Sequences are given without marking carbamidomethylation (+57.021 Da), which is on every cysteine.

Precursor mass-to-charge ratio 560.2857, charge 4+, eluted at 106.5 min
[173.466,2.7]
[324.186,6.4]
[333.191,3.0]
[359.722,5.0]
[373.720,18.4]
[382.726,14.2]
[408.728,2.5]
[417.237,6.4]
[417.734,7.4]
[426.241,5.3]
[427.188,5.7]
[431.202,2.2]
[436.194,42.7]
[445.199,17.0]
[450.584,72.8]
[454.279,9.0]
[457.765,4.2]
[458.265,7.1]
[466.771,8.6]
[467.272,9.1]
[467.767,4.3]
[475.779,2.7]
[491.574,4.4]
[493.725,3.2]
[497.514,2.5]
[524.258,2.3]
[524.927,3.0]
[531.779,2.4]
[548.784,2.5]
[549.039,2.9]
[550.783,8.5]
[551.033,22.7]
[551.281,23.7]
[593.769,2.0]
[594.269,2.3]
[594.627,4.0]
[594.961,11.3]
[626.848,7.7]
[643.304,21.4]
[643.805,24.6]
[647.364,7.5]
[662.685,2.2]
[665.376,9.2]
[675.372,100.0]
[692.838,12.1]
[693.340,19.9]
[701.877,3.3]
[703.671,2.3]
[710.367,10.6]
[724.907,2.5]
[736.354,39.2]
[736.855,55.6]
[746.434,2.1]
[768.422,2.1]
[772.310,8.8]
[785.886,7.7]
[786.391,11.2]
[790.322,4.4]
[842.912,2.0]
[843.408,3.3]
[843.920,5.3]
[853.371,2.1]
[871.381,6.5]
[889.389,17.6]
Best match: EMQQWSVPPFPVSGHDIRK, tentative, 60%; else another sequence or form, tentative, 40%
Annotation: 675.37: y12^2+ | 450.58: y12^3+ | 889.39: b7 | 772.31: b6-H2O | 626.85: y11^2+ | 871.38: b7-H2O | 790.32: b6 | 724.91: y13^2+ | 768.42: y14^2+

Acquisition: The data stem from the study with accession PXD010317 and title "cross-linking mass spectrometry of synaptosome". Sample from Mus musculus. Sample conditions: run type: fraction series; strain: C57BL/6; material: cerebellum; extract: synaptosome fraction; treatment: DSSO cross-linking; fraction: SCX fraction 19. For digestion, trypsin was used. Fragment spectra were generated by CID and measured on LTQ Orbitrap Elite.